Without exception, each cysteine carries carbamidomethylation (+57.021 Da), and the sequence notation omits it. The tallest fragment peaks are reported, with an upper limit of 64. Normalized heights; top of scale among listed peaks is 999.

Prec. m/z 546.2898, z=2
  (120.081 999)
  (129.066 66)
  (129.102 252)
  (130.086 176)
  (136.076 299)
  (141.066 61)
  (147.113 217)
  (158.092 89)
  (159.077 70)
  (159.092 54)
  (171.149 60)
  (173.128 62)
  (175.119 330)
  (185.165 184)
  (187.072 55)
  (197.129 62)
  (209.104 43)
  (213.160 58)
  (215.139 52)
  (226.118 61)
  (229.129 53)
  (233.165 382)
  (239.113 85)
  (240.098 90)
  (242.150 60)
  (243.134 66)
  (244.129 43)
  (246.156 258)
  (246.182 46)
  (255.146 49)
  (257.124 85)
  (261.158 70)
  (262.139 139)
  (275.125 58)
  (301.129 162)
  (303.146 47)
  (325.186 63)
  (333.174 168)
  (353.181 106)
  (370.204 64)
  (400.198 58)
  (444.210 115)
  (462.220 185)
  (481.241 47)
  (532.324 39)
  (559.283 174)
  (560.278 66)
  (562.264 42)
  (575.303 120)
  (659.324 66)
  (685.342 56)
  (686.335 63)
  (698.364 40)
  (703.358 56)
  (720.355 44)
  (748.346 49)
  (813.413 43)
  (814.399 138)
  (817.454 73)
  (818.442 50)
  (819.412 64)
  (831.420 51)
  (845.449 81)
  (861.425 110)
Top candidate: FLQQIEADK, confident, 99%
Modified residues: none
Molecular formula: C49H78N12O16
Theoretical neutral mass: 1090.5659 Da
Matched intensity: 52%
Bonds covered: 7 of 8
Source protein: Cell division protein FtsN (ftsN, B4F173)
Protein positions: 123-131
Precursor neutral mass: 1090.565 Da
Stretches of unproven order: F1-L2
Annotation:
ion	m/z
immonium F	120.081
y(1)-H2O+	129.102
y(1)-NH3+	130.086
y(1)+	147.113
internal AD-CO	159.077
internal AD	187.072
internal IE-CO	215.139
internal QQ-CO	229.129
a(2)+	233.165
internal LQ	242.150
internal IE	243.134
y(2)-H2O+	244.129
internal QQ	257.124
b(2)+	261.158
y(2)+	262.139
y(3)+	333.174
y(4)-H2O+	444.210
y(4)+	462.220
y(5)+	575.303
y(6)-H2O+	685.342
y(6)-NH3+	686.335
y(6)+	703.358
b(7)-NH3+	813.413
y(7)-NH3+	814.399
y(7)+	831.420

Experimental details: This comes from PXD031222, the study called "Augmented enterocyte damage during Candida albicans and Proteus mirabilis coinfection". The study covers Candida albicans and Proteus mirabilis HI4320. Conditions of this sample: strain: HI4320; medium: KBM cell culture medium; treatment: none (unconditioned medium); time: 5 h. The sample was digested using trypsin. Note that the instrument was Q Exactive HF.